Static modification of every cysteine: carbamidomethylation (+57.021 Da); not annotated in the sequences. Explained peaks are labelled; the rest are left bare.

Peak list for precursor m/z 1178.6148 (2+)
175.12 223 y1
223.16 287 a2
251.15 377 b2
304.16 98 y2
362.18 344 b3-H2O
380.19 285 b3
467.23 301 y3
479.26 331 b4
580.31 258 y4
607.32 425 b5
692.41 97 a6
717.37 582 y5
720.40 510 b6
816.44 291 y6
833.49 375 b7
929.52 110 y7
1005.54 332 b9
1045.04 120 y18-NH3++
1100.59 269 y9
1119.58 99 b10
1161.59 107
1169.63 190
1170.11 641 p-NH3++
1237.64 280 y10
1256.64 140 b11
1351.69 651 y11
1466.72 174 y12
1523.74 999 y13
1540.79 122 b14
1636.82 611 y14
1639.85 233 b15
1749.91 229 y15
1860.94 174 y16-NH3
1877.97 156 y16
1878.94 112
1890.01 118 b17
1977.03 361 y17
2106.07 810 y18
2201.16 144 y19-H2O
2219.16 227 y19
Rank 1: HIEVQLLGDNHGNIVHLYER
Confidence: 99%
Elemental formula: C104H162N32O31; Monoisotopic mass: 2355.2084 Da; Mass error: +2.8 ppm; Explained intensity: 97%; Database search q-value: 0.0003; Species: Sordaria macrospora; Measured neutral mass: 2355.215 Da

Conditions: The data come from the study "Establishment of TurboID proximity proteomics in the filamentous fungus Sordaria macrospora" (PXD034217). Sample species: Sordaria macrospora. Experimental condition: material: mycelium; medium: Sordaria Westergaard's medium with 50 nM biotin and 40 mg/L arginine; time: 4 days growth; treatment: biotin boost 10 µM, 30 min; extract: biotin affinity purification (Strep-Tactin). Enzyme used for proteolysis: trypsin. Spectrometer: Q Exactive HF. Processing: isotope clusters collapsed and converted to charge 1; other peaks left as measured.